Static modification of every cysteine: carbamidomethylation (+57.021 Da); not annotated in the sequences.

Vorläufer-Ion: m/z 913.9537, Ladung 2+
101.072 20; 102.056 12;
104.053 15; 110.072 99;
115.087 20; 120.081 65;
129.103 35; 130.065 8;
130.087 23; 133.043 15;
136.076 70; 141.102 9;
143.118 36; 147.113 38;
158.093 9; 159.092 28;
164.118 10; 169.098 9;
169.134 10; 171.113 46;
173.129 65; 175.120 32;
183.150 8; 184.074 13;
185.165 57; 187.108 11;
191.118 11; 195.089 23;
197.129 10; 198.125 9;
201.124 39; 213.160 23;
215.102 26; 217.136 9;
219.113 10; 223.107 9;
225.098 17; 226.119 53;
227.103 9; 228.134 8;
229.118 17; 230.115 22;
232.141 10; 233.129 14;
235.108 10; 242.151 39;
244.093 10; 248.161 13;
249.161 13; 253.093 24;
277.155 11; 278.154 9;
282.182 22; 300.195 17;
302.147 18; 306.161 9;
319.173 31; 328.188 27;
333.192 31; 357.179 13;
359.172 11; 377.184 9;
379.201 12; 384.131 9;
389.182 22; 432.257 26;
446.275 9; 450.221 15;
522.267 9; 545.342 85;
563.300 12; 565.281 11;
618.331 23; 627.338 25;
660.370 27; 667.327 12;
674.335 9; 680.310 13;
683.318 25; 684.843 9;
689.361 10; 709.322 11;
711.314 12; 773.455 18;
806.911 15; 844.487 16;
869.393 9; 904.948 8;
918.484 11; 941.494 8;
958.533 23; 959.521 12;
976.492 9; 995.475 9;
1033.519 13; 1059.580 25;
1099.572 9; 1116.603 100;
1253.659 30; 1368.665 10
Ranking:
1. VDLMDHGTNALDILSGR, 99%
Mods: none; Calculated monoisotopic mass: 1825.8992 Da; Matched intensity: 37%; Cleavages seen: 15 of 16; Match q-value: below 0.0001; Protein: dynamin GTPase (NCU09808, Q7SDJ3); Protein positions: 227-243; Taxon: Neurospora crassa; Neutral mass: 1825.893 Da; Residues the ladder does not order: V1-D2
Peak identities: y11 = 1116.603 | imm H = 110.072 | y5 = 545.342 | y1 = 175.120 | y3 = 319.173 | y12 = 1253.659 | y6 = 660.370 | b3 = 328.188 | b2 = 215.102 | y4 = 432.257 | a6 = 683.318 | y10 = 1059.580 | y12^2+ = 627.338 | y12-H2O^2+ = 618.331 | y9 = 958.533 | y3-NH3 = 302.147 | y7 = 773.455 | a3 = 300.195 | y8 = 844.487 | y15^2+ = 806.911 | imm M = 104.053 | b6 = 711.314 | a2 = 187.108 | y2 = 232.141 | y1-NH3 = 158.093 | b8 = 869.393 | y11-NH3 = 1099.572 | y13^2+ = 684.843 | prec-H2O^2+ = 904.948

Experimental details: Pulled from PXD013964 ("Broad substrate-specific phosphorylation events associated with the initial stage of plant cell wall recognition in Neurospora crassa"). Sample organism: Neurospora crassa. The sample: strain: FGSC 2489; genotype: wild type; medium: Vogel's salts, pre-grown on 2% sucrose; treatment: D-galacturonic acid + L-rhamnose; dose: 1 mM each; time: 2 minute. Digest: trypsin. The instrument was Q Exactive.